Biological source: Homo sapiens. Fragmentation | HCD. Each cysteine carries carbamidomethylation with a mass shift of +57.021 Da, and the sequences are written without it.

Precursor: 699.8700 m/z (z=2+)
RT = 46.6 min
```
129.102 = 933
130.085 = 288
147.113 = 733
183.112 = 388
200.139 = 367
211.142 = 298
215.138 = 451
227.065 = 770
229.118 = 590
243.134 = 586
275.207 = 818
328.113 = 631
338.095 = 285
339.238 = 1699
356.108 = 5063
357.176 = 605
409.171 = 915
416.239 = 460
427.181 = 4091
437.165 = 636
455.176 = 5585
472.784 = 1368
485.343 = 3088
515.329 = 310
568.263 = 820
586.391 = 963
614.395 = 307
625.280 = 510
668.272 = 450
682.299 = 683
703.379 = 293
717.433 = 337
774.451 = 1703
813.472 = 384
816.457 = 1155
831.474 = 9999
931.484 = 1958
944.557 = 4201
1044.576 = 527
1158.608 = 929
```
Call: [Gln->pyro-Glu]-QDEVLGGMTPLKK, probability 0.99
Molecular formula: C61H103N15O20S
Monoisotopic mass: 1397.7225 Da
Precursor error: +2.1 ppm
Matched intensity: 83%
Bonds covered: 10 of 12
Taxon: Homo sapiens
Measured neutral mass: 1397.725 Da
Residues whose order the peaks leave open: Q1-D2, P10-L11
Fragment matches: 129.102 -> y1-H2O, 130.085 -> y1-NH3, 147.113 -> y1, 211.142 -> int(PL), 227.065 -> b2, 229.118 -> int(EV), 275.207 -> y2, 328.113 -> a3, 338.095 -> b3-H2O, 339.238 -> int(PLK), 356.108 -> b3, 416.239 -> y8++, 427.181 -> a4, 437.165 -> b4-H2O, 455.176 -> b4, 472.784 -> y9++, 485.343 -> y4, 568.263 -> b5, 586.391 -> y5, 625.280 -> b6, 682.299 -> b7, 717.433 -> y6, 774.451 -> y7, 831.474 -> y8, 944.557 -> y9